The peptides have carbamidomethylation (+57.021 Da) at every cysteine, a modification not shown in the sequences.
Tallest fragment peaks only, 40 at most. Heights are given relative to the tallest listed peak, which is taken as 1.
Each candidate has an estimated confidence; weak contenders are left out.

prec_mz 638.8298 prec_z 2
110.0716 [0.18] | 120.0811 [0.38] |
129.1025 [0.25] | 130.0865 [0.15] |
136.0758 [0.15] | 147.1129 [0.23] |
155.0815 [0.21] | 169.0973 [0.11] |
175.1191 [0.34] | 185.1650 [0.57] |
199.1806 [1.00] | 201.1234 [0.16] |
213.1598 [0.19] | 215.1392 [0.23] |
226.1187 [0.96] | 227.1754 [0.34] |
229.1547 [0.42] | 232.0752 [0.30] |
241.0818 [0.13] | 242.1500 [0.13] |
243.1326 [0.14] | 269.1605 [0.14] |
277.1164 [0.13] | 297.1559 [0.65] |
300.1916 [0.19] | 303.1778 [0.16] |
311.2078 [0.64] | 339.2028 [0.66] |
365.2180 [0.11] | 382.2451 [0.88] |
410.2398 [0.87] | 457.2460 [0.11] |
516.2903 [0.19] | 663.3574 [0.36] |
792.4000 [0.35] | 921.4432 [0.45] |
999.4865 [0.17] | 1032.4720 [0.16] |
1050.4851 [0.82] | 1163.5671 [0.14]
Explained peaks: y(1) +R (175.1191) | y(2) +Q (303.1778) | y(4) +NV (516.2903) | y(5) +F (663.3574) | y(6) +E (792.4000) | y(7) +E (921.4432) | y(8) +E (1050.4851) | y(9) +L (1163.5671) | b(2) +LL (227.1754) | y(8)-H2O (1032.4720) | a(2) (199.1806) | Imm-F (120.0811)
Suggested sequence: LLEEEFNVQR
Estimated probability: 0.99
Other contenders: none
Modified residues: none
Theoretical neutral mass: 1275.6459 Da
Mass error: -0.7 ppm
Observed mass: 1275.645 Da
Order taken from the database: N7-V8

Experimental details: The study covers Spodoptera frugiperda and Trichoplusia ni. Conditions of this sample: strain: Sf21; material: cells; extract: tryptic peptides, high pH reversed-phase prefractionated; method: MaxQuant Andromeda peak list, HCD FTMS. Digested with trypsin. Processing: isotope clusters collapsed and converted to charge 1; other peaks left as measured.